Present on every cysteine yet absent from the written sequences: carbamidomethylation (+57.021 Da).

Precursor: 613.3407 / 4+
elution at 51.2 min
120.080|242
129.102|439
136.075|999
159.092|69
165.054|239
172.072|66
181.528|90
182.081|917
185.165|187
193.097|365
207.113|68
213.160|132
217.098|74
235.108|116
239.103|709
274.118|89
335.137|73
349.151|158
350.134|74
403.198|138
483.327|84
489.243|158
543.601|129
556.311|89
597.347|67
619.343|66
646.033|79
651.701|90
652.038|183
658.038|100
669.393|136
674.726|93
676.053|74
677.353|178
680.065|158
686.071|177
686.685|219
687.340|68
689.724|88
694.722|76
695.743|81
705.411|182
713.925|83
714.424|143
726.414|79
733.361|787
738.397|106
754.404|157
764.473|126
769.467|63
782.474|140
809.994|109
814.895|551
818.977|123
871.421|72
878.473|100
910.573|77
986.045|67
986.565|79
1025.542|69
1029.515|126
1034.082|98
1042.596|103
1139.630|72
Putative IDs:
  EGIKQLLKQGSVQKVYNGLQGY (99%)
Formula: C110H180N30O33
Theoretical neutral mass: 2449.3329 Da
Explained intensity: 39%
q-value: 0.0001
Protein match: DnaJ homolog subfamily B member 11 (DNAJB11, Q9UBS4)
Taxon: Homo sapiens
Peak annotations:
120.080|242 [unknown]
129.102|439 [unknown]
136.075|999 [immonium Y]
159.092|69 [unknown]
165.054|239 [unknown]
172.072|66 [unknown]
181.528|90 [unknown]
182.081|917 [y1]
185.165|187 [unknown]
193.097|365 [unknown]
207.113|68 [unknown]
213.160|132 [unknown]
217.098|74 [unknown]
235.108|116 [unknown]
239.103|709 [y2]
274.118|89 [unknown]
335.137|73 [internal-YNG]
349.151|158 [y3-H2O]
350.134|74 [y3-NH3]
403.198|138 [unknown]
483.327|84 [internal-IKQL]
489.243|158 [unknown]
543.601|129 [unknown]
556.311|89 [b5]
597.347|67 [unknown]
619.343|66 [unknown]
646.033|79 [unknown]
651.701|90 [unknown]
652.038|183 [unknown]
658.038|100 [unknown]
669.393|136 [b6]
674.726|93 [unknown]
676.053|74 [unknown]
677.353|178 [unknown]
680.065|158 [unknown]
686.071|177 [unknown]
686.685|219 [unknown]
687.340|68 [unknown]
689.724|88 [unknown]
694.722|76 [unknown]
695.743|81 [unknown]
705.411|182 [b13++]
713.925|83 [unknown]
714.424|143 [unknown]
726.414|79 [unknown]
733.361|787 [unknown]
738.397|106 [unknown]
754.404|157 [unknown]
764.473|126 [b7-H2O]
769.467|63 [b14++]
782.474|140 [b7]
809.994|109 [b15-H2O++]
814.895|551 [unknown]
818.977|123 [b15++]
871.421|72 [unknown]
878.473|100 [unknown]
910.573|77 [b8]
986.045|67 [b18++]
986.565|79 [unknown]
1025.542|69 [unknown]
1029.515|126 [unknown]
1034.082|98 [b19-NH3++]
1042.596|103 [b19++]
1139.630|72 [unknown]

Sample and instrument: The sample under study is from Homo sapiens. Proteins were digested with trypsin. Instrument: Orbitrap Eclipse, HCD.